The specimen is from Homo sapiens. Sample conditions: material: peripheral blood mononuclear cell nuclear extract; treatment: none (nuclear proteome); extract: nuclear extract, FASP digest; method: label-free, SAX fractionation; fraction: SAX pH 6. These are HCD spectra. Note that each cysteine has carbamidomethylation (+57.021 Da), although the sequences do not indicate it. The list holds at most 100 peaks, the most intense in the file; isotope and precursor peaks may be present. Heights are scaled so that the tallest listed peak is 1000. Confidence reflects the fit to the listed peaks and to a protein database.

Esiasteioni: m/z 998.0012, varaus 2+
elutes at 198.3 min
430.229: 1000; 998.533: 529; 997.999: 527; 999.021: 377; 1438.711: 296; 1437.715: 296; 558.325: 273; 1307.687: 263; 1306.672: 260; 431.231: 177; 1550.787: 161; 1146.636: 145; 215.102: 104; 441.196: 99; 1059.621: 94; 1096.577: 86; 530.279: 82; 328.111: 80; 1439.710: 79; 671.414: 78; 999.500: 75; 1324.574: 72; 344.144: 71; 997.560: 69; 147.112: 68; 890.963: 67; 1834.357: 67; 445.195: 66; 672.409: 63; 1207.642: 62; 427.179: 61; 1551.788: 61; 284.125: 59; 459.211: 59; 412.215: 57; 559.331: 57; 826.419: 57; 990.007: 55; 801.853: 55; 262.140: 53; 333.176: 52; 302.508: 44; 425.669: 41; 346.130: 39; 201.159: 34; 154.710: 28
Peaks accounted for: {"147.112": "y1", "262.140": "y2", "333.176": "y3", "430.229": "y4", "558.325": "y5", "671.414": "y6", "1059.621": "y9", "1146.636": "y10", "1306.672": "y11", "1437.715": "y12", "1550.787": "y13", "826.419": "y14++", "890.963": "y15++", "215.102": "b2", "344.144": "b3", "445.195": "b4", "1324.574": "b11", "412.215": "y4-H2O", "427.179": "b4-H2O", "997.999": "prec++", "284.125": "int. PAD", "459.211": "int. DETL", "431.231": "y4 isotope", "559.331": "y5 isotope", "1307.687": "y11 isotope", "1438.711": "y12 isotope", "1439.710": "y12 2nd isotope", "1551.788": "y13 isotope"}
Peptide candidates:
* VDETLMCSFQILKPADK, high, 99%
Elemental formula: C87H143N21O28S2 | Calculated mass: 1993.9853 Da | Error: +1.3 ppm | Share of listed intensity explained: 71% | Bond coverage: 13 of 16